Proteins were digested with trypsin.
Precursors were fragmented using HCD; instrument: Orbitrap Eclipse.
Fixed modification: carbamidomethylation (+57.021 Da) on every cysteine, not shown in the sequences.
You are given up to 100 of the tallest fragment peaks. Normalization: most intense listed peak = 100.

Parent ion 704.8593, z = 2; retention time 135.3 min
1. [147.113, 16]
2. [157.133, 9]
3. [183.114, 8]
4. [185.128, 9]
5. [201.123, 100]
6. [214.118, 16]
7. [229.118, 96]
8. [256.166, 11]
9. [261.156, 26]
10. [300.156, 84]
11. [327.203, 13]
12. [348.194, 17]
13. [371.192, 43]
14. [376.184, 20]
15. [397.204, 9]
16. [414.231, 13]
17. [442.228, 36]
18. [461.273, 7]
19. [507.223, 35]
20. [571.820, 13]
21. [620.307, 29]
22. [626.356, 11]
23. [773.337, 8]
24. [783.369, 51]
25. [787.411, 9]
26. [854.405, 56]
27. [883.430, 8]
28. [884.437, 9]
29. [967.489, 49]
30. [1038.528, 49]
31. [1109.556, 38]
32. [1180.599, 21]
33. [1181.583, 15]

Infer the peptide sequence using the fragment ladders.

The precursor appears at m/z 704.8593 with charge 2+; its neutral mass is 1407.704 Da.

y series from the C-terminal end, starting value H2O + H+ (19.018):
y1 147.113: +128.095 = K
y2 261.156: +114.043 = N
y3 376.184: +115.028 = D
y4 507.223: +131.039 = M
y5 620.307: +113.084 = L/I
y6 783.369: +163.062 = Y
y7 854.405: +71.036 = A
y8 967.489: +113.084 = L/I
y9 1038.528: +71.039 = A
y10 1109.556: +71.028 = A
y11 1180.599: +71.043 = A
What is left from the last y ion to MH+: 228.11 = maybe D + L/I, or E + V, or M + P; order not shown

b ladder, read from the N-terminal end, beginning with a proton (1.007):
b2 229.118: +228.111 = maybe D + L/I, or E + V, or M + P; order not shown
b3 300.156: +71.038 = A
b4 371.192: +71.036 = A
b5 442.228: +71.036 = A
b7 626.356: +184.128 = maybe A + L/I; order not shown

Reading, N- to C-terminus: [228.111 Da]AAALAYLMDNK (unresolved stretches are given as masses). Leu and Ile weigh the same, so both are written L.

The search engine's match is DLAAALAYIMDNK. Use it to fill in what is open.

228.111 = DL (calculated 228.111)
The peptide's calculated mass is 1407.707 Da.

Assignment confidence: 99%
Ion assignments: y1 147.113, internal LA-CO 157.133, internal LA 185.128, a2 201.123, internal AAA 214.118, b2 229.118, internal LAA 256.166, y2 261.156, b3 300.156, internal LAAA 327.203, internal LAY 348.194, b4 371.192, y3 376.184, a5 414.231, b5 442.228, internal LAYI 461.273, y4 507.223, y5 620.307, b7 626.356, y6 783.369, y7 854.405, y8 967.489, y9 1038.528, y10 1109.556, y11 1180.599